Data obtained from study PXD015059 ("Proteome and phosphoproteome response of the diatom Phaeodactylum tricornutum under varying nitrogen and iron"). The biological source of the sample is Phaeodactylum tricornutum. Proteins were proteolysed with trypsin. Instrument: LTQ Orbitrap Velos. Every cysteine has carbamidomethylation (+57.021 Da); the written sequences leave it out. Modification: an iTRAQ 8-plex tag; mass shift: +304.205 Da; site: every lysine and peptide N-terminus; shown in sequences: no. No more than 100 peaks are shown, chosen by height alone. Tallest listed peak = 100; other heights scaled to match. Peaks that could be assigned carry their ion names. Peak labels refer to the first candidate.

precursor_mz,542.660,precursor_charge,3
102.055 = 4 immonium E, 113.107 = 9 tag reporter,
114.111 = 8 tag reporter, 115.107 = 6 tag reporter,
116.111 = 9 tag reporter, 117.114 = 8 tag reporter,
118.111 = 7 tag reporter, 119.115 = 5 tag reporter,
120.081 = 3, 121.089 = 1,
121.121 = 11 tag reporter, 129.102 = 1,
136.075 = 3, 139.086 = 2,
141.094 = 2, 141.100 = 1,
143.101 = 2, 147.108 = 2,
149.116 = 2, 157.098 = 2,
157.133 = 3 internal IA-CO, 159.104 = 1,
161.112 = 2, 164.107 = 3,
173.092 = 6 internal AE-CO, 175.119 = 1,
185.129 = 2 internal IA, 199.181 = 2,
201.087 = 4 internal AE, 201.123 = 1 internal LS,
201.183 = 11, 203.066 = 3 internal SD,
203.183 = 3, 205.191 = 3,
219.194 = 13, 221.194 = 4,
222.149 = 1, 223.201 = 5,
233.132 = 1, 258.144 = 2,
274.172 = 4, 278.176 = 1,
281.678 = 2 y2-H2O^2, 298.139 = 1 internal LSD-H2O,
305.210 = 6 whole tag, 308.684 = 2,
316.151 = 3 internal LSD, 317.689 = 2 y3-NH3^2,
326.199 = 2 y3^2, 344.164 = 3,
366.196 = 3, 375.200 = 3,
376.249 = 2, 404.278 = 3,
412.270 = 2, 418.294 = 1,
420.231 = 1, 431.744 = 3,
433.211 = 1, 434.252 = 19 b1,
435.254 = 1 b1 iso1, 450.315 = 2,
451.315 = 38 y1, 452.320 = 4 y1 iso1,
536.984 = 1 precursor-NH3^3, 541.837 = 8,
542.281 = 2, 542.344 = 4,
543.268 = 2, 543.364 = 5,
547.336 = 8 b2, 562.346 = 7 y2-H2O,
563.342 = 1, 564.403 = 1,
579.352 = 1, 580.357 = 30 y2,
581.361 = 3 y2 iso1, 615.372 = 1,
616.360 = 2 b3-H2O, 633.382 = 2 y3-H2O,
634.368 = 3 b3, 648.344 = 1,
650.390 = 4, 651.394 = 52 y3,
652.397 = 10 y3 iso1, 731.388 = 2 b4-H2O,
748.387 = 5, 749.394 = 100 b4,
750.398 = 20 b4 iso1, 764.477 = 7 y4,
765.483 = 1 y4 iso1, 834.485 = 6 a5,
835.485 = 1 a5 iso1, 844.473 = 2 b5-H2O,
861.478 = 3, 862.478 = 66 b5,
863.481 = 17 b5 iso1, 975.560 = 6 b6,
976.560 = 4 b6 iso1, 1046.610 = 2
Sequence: ELSDLIAEK (almost certain, 99%)
Modified residues: only the fixed ones | Calculated mass: 1624.9497 Da | Matched intensity: 78% | Bond coverage: 8 of 8 | From protein: oligopeptidase A (PTTT1_LOCUS2344, A0A8J9RZ95) | Neutral mass: 1624.958 Da